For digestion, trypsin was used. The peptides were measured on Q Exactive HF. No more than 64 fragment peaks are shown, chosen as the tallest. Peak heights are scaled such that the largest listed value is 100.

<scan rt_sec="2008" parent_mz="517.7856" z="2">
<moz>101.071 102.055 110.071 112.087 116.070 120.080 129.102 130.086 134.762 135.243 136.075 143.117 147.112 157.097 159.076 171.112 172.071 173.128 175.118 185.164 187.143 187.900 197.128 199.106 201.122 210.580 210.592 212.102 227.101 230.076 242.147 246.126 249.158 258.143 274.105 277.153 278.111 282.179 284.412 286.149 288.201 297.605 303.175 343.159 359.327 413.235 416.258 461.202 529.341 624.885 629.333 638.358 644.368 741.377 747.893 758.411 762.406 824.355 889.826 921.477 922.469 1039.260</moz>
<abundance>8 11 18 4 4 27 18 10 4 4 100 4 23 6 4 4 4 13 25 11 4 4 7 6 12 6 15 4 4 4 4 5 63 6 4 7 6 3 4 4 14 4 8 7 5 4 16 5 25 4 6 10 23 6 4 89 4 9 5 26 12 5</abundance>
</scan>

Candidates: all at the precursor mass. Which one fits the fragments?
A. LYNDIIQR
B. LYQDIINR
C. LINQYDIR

Choice A, LYNDIIQR. Matching b and y ions: 8 for A, 4 for B and 3 for C.

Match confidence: confident
Peak labels:
101.071: imm. Q
112.087: imm. R-NH3
136.075: imm. Y
175.118: y1
230.076: internal-ND
242.147: internal-IQ
249.158: a2
277.153: b2
278.111: internal-YN
286.149: y2-NH3
303.175: y2
343.159: internal-NDI
416.258: y3
529.341: y4
644.368: y5
758.411: y6
921.477: y7